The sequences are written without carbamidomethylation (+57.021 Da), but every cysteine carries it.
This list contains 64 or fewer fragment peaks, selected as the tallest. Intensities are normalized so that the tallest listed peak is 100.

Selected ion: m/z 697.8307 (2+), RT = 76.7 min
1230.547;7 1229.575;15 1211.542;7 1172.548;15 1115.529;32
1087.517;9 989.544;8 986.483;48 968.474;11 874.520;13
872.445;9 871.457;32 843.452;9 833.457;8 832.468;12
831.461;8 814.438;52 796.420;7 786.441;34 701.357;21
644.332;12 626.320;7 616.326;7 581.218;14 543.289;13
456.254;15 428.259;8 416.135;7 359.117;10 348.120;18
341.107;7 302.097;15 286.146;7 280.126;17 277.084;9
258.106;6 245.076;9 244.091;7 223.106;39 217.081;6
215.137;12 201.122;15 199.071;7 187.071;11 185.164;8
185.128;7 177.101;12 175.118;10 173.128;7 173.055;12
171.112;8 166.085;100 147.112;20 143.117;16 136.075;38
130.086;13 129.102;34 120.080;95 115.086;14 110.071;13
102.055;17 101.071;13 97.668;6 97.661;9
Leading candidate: ERGLSTGLGDEGGF, probability 99%
Chemical formula: C58H91N17O23
Error: -0.4 ppm
Share of listed intensity explained: 67%
Residues whose order the peaks leave open: E1-R2, G3-L4
Assignments:
166.085	y1
223.106	y2
280.126	y3
581.218	y6
286.146	b2
456.254	b4
543.289	b5
644.332	b6
701.357	b7
814.438	b8
871.457	b9
986.483	b10
1115.529	b11
1172.548	b12
1229.575	b13
626.320	b6-H2O
796.420	b8-H2O
968.474	b10-H2O
102.055	a1
428.259	a4
786.441	a8
143.117	int(GL-CO)
171.112	int(GL)
173.055	int(GD)
173.128	int(LS-CO)
187.071	int(EG)
201.122	int(LS)
217.081	int(DE-CO)
244.091	int(EGG)
245.076	int(DE)
302.097	int(GDE)
359.117	int(GDEG)
120.080	imm F

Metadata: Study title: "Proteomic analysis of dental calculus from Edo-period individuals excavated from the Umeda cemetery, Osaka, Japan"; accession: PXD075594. Experimental condition: organism: Homo sapiens; material: dental calculus (archaeological). The digesting enzyme was trypsin. The instrument was Q Exactive Plus, and the fragmentation method was HCD.